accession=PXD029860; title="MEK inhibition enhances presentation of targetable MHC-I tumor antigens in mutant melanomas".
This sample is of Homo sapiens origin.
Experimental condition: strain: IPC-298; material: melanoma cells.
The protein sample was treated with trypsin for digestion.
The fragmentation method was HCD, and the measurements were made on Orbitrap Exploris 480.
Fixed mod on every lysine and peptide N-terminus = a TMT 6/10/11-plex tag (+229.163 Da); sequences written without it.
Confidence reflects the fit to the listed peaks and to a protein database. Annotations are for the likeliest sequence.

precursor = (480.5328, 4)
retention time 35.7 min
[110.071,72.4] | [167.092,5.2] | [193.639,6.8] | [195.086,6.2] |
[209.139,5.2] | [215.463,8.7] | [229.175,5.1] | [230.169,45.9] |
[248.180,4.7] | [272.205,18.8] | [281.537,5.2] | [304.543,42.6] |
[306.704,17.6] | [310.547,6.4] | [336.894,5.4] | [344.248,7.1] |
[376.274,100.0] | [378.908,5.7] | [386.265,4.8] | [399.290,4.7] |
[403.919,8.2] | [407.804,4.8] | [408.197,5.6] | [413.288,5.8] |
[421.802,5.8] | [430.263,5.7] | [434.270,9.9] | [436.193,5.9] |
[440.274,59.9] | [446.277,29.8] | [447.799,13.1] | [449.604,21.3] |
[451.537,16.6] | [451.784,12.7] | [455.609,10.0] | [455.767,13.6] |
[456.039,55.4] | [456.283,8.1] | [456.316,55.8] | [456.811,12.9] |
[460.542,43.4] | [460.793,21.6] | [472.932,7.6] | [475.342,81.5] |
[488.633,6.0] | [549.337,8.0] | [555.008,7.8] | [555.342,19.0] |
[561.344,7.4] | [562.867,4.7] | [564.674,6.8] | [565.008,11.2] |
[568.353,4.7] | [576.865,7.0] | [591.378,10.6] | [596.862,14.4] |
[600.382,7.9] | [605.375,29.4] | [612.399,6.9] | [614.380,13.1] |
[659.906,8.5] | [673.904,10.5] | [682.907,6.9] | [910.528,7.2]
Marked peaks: 376.274 (y1+) | 475.342 (y2+) | 612.399 (y3+) | 306.704 (y3++) | 910.528 (y7+) | 455.767 (y7++) | 193.639 (b1++) | 421.802 (b3++) | 281.537 (b3+++) | 413.288 (b3-NH3++) | 456.316 (b4-H3PO4++) | 576.865 (b7-H3PO4++) | 605.375 (b8-H3PO4++) | 673.904 (b9-H3PO4++) | 456.039 (precursor-H3PO4++++) | 167.092 (GH-CO internal) | 195.086 (GH internal) | 436.193 (PGSGH internal) | 110.071 (H immonium) | 230.169 (tag ion)
Best candidate: RVKS(ph)PGSGHVK
Match probability: 85%
Next best: something else (15%)
Elemental formula: C73[13C]12H147N21[15N]3O23P
Calculated mass: 1918.1122 Da
Error: -5.3 ppm
Cleavages seen: 6 of 10
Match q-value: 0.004
Neutral mass: 1918.102 Da